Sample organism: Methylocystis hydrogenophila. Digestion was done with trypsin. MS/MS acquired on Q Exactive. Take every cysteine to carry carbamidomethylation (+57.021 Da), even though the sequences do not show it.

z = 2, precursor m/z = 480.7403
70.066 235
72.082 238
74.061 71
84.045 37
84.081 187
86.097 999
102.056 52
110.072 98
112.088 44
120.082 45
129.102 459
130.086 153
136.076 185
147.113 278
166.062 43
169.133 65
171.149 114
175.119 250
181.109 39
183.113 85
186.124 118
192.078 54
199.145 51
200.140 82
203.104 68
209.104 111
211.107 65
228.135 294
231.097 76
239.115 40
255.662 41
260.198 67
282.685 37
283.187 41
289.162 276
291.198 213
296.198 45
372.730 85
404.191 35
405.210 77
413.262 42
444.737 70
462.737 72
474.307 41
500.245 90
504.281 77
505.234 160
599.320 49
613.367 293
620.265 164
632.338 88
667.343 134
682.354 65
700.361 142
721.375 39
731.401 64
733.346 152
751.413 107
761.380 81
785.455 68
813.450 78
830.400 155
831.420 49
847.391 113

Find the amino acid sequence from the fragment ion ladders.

The precursor's neutral mass is 959.466 Da, given m/z 480.7403 and charge 2+.

With water plus a proton (19.018) as the starting point, the y ladder from the C-terminus reads:
y1 175.119: +156.101 = R
y2 289.162: +114.043 = N
y3 404.191: +115.029 = D
y4 505.234: +101.043 = T
y5 620.265: +115.031 = D
y6 733.346: +113.081 = L/I
y7 847.391: +114.045 = N
Taking the last y ion from MH+ leaves 113.08 = L/I

Sequence matched: INIDTDNR (theoretical mass 959.467 Da). Telling L from I takes more than these masses.

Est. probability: 99%
Fragment matches: 74.06 = immonium T | 86.10 = immonium L/I | 112.09 = immonium R-NH3 | 175.12 = y1 | 200.14 = a2 | 211.11 = b2-NH3 | 228.14 = b2 | 289.16 = y2 | 404.19 = y3 | 505.23 = y4 | 620.27 = y5 | 733.35 = y6 | 847.39 = y7